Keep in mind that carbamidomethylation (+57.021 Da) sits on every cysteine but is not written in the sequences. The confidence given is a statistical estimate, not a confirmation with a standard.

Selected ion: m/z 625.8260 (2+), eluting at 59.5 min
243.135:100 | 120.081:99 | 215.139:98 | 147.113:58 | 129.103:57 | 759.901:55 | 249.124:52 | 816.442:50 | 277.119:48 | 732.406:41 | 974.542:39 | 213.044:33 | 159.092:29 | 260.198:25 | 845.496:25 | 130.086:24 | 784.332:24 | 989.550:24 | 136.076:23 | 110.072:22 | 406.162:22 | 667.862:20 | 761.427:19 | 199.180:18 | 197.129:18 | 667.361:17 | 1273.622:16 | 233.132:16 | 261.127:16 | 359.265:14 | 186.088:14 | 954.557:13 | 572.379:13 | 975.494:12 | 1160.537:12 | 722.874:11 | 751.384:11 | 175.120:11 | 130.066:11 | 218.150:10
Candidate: FEELCAGLLAK
Match probability: 0.99
Modifications: only the fixed ones
Calculated mass: 1249.6377 Da
Intensity explained: 40%
Protein's organism: Danio rerio
Observed mass: 1249.637 Da
Peak annotations: {"147.11": "y1", "218.15": "y2", "572.38": "y6", "732.41": "y7", "845.50": "y8", "974.54": "y9", "277.12": "b2", "406.16": "b3", "129.10": "y1-H2O", "130.09": "y1-NH3", "249.12": "a2", "120.08": "immonium F"}

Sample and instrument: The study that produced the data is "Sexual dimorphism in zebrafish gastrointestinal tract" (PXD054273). This sample is of Danio rerio origin. Digestion protease: trypsin. Tandem mass spectra were obtained on Q Exactive HF by means of HCD fragmentation.